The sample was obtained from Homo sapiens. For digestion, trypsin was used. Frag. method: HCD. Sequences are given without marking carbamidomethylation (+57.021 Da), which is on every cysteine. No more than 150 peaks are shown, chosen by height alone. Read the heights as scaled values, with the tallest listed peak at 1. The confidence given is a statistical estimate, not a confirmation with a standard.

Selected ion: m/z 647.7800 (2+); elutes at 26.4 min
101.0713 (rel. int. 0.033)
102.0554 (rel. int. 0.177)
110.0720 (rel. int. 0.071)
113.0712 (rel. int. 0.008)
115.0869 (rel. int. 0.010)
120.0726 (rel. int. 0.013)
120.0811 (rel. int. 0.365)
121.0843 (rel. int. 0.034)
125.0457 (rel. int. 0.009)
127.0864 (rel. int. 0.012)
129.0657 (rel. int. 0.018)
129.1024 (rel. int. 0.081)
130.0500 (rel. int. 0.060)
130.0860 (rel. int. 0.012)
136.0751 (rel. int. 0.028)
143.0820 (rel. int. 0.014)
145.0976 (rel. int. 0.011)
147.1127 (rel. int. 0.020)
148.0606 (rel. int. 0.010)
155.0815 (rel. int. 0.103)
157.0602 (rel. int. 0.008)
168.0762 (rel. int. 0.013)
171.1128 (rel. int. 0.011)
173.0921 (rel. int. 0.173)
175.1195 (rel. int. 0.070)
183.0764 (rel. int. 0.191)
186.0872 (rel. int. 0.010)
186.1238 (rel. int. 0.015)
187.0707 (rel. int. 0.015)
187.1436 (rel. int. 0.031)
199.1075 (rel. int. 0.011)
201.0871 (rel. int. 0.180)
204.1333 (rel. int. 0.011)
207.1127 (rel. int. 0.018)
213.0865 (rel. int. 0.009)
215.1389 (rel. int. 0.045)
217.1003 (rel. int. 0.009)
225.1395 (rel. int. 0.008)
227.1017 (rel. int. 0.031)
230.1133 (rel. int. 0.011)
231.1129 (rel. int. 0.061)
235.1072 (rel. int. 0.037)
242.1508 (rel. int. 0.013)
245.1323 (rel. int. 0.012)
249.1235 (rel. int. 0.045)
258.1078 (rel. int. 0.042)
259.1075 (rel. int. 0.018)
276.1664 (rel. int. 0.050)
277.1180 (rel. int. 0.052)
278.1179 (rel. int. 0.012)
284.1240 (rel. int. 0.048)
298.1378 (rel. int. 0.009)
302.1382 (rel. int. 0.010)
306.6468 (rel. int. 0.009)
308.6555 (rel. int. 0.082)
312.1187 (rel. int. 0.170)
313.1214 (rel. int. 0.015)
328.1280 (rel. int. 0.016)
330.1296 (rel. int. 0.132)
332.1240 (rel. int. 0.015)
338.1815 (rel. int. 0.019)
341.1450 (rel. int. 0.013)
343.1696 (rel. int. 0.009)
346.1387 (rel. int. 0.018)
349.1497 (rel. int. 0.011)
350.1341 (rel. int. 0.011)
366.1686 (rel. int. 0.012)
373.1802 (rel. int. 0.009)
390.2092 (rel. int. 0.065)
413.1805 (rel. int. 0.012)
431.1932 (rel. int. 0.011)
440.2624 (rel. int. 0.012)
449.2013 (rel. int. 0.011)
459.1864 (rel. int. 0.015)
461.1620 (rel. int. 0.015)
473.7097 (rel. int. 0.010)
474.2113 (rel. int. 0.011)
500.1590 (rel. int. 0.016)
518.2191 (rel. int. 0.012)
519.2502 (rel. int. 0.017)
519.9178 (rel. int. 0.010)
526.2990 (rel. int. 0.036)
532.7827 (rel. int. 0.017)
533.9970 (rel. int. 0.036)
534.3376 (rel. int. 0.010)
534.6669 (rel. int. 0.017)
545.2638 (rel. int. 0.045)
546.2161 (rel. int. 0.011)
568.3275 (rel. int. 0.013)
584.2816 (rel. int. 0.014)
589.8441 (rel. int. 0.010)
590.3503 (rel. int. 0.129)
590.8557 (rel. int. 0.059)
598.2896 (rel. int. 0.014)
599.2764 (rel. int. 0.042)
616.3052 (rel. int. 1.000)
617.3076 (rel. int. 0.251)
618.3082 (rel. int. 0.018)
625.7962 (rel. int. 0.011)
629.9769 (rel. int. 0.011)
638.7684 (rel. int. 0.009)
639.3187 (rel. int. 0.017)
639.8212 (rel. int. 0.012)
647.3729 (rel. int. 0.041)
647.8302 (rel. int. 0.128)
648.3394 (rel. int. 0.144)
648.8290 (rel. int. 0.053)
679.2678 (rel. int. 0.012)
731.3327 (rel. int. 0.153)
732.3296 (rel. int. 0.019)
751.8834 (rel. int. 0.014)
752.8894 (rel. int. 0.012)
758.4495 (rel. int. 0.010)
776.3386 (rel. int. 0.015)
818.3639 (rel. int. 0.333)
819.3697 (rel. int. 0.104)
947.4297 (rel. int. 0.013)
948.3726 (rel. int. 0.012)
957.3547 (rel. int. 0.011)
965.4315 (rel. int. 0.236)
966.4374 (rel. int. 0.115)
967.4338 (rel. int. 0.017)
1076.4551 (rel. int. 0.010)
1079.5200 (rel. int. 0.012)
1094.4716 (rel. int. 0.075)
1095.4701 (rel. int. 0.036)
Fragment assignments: 175.1195 -> y1 | 276.1664 -> y2 | 390.2092 -> y3 | 519.2502 -> y4 | 616.3052 -> y5 | 308.6555 -> y5(2+) | 731.3327 -> y6 | 366.1686 -> y6(2+) | 818.3639 -> y7 | 965.4315 -> y8 | 1094.4716 -> y9 | 201.0871 -> b2 | 330.1296 -> b3 | 373.1802 -> y3-17 | 598.2896 -> y5-18 | 599.2764 -> y5-17 | 947.4297 -> y8-18 | 474.2113 -> y8-18(2+) | 1076.4551 -> y9-18 | 183.0764 -> b2-18 | 312.1187 -> b3-18 | 459.1864 -> b4-18 | 546.2161 -> b5-18 | 102.0554 -> a1 | 173.0921 -> a2 | 302.1382 -> a3 | 199.1075 -> int(PE-28) | 207.1127 -> int(FS-28) | 213.0865 -> int(DP) | 227.1017 -> int(PE) | 235.1072 -> int(FS) | 249.1235 -> int(EF-28) | 259.1075 -> int(EF-18) | 277.1180 -> int(EF) | 332.1240 -> int(FSD-18) | 341.1450 -> int(PEN) | 350.1341 -> int(FSD) | 120.0811 -> imm. F | 121.0843 -> imm. F+i | 313.1214 -> b3-18+i | 617.3076 -> y5+i | 618.3082 -> y5+2i | 732.3296 -> y6+i | 819.3697 -> y7+i | 966.4374 -> y8+i | 967.4338 -> y8+2i | 1095.4701 -> y9+i
Sequence: EAEFSDPENTR, confident
Elemental formula: C53H79N15O23; Theoretical neutral mass: 1293.5473 Da; Share of listed intensity explained: 69%; Backbone bonds with an ion: 9 of 10; Source protein: RNA-binding protein 20 (RBM20, Q5T481); Protein positions: 872-882; Taxon: Homo sapiens